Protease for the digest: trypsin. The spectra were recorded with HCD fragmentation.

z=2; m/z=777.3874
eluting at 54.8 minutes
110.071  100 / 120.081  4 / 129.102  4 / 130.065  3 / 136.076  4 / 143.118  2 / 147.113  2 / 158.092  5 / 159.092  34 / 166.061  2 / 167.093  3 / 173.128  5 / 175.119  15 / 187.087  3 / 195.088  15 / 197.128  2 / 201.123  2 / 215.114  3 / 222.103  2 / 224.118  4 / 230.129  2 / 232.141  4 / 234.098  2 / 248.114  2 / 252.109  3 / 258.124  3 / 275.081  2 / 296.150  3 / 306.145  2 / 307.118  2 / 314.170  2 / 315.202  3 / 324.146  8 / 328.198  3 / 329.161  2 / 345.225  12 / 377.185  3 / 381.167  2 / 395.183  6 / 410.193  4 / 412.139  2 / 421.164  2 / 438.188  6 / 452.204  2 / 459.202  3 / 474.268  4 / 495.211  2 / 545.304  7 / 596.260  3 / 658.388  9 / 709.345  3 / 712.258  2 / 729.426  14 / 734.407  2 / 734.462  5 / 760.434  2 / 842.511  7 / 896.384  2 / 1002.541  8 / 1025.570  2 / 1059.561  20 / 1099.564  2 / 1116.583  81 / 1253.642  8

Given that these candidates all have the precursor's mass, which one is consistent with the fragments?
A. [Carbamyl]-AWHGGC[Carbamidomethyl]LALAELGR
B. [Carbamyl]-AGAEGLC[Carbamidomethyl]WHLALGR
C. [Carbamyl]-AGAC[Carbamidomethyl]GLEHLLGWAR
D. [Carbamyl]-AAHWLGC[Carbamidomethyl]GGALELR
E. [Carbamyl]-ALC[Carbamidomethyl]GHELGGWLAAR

It's A: [Carbamyl]-AWHGGC[Carbamidomethyl]LALAELGR. Matching b and y ions: 16 for A, 3 for B, 1 for C, 3 for D and 1 for E.

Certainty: 99%
Fragment ions: imm. H (110.071), y1-17 (158.092), imm. W (159.092), internal HG-28 (167.093), y1 (175.119), internal HG (195.088), y2-17 (215.114), y2 (232.141), internal HGG (252.109), internal GGC[Carbamidomethyl] (275.081), internal WH-28 (296.150), internal LAE (314.170), internal WH (324.146), y3-17 (328.198), y3 (345.225), internal WHG (381.167), a3 (410.193), internal HGGC[Carbamidomethyl] (412.139), b3 (438.188), y4 (474.268), b4 (495.211), y5 (545.304), y6 (658.388), b6 (712.258), y7 (729.426), y8 (842.511), b8 (896.384), y9 (1002.541), y10 (1059.561), y11-17 (1099.564), y11 (1116.583), y12 (1253.642)